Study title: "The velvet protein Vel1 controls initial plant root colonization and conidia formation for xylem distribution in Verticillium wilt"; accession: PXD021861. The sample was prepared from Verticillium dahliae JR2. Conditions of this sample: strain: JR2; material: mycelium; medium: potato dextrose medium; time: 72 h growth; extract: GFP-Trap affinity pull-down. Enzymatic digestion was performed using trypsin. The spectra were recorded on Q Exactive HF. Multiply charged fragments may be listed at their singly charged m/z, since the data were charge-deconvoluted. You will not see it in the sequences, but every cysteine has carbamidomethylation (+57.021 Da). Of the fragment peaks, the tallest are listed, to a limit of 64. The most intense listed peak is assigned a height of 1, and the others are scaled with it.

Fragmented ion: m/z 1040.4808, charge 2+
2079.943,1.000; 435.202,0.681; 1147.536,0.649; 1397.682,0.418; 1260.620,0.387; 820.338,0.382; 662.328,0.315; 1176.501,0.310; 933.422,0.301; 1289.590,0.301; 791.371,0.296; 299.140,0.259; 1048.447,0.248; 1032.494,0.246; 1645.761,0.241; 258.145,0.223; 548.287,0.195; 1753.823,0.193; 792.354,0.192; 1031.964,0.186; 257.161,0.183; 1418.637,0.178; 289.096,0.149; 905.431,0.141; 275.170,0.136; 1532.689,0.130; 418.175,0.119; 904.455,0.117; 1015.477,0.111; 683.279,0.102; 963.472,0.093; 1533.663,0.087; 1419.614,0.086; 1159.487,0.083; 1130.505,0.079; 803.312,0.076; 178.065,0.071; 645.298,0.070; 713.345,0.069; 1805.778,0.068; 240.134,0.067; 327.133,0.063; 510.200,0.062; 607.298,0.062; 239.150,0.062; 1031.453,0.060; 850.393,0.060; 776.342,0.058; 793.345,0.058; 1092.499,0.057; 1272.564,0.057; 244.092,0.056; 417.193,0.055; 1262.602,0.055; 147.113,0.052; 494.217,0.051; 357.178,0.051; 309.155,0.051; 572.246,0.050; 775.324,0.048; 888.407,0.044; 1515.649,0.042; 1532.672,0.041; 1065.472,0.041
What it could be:
1) YYGGNQHIDQIENLCQK: firm
Theoretical neutral mass: 2078.9480 Da; Backbone bonds with an ion: 12 of 16; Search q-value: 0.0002; Protein: Serine hydroxymethyltransferase (BJF96_g4155, A0A2J8F664); Protein positions: 78-94; Species: Verticillium dahliae; Stretches of unproven order: G3-Q6
Ions assigned: p 2079.943 | y3 435.202 | y9 1147.536 | y11 1397.682 | y10 1260.620 | b7 820.338 | y5 662.328 | b10 1176.501 | b8 933.422 | b11 1289.590 | y6 791.371 | a2 299.140 | b9 1048.447 | b14 1645.761 | y2-NH3 258.145 | y4 548.287 | y15 1753.823 | p-NH3++ 1031.964 | y2-H2O 257.161 | b12 1418.637 | int(CQ) 289.096 | a8 905.431 | y2 275.170 | y3-NH3 418.175 | y7 904.455 | y8-NH3 1015.477 | b6 683.279 | b10-NH3 1159.487 | y9-NH3 1130.505 | b7-NH3 803.312 | b11++ 645.298 | b15 1805.778 | b2 327.133 | b11-NH3 1272.564 | int(DQ) 244.092 | y3-H2O 417.193 | y1 147.113 | int(IDQ) 357.178 | b13-NH3 1515.649 | b13 1532.672